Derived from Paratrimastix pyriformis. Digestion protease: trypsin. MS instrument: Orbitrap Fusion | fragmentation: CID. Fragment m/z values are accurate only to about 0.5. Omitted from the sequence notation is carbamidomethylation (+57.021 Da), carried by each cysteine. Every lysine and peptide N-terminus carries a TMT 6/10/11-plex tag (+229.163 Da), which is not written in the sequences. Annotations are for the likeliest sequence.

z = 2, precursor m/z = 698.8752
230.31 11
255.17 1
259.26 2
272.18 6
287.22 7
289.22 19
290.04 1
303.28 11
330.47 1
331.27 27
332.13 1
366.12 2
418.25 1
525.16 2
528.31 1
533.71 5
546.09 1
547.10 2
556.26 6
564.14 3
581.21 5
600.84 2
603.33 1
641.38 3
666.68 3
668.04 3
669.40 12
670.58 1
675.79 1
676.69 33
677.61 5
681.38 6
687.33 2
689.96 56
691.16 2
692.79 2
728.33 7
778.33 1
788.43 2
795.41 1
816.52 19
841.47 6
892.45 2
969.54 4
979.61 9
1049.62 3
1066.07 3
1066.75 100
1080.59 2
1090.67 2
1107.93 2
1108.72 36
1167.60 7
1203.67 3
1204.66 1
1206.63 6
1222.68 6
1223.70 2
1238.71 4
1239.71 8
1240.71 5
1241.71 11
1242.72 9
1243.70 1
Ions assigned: y2 +NR 289.22 | y3 +E 418.25 | y4 +Y 581.21 | y5 +F 728.33 | y6 +L 841.47 | y7 +Q 969.54 | y8 +P 1066.75 | b1 +T 331.27 | b3 +PQ 556.26 | b4 +L 669.40 | b5 +F 816.52 | b6 +Y 979.61 | b7 +E 1108.72 | b8 +N 1222.68 | y2-NH3 272.18 | y8-NH3 1049.62 | b7-H2O 1090.67 | a1 303.28 | a4 641.38 | a7 1080.59 | prec-H2O^2 689.96 | b4 M+1 670.58 | b8 M+1 1223.70
Possible peptides: {"TPQLFYENR": "almost certain, 99%"}
Modifications: only the fixed ones
Calculated monoisotopic mass: 1395.7350 Da
Cleavages seen: 8 of 8
Species: Paratrimastix pyriformis
Order taken from the database: none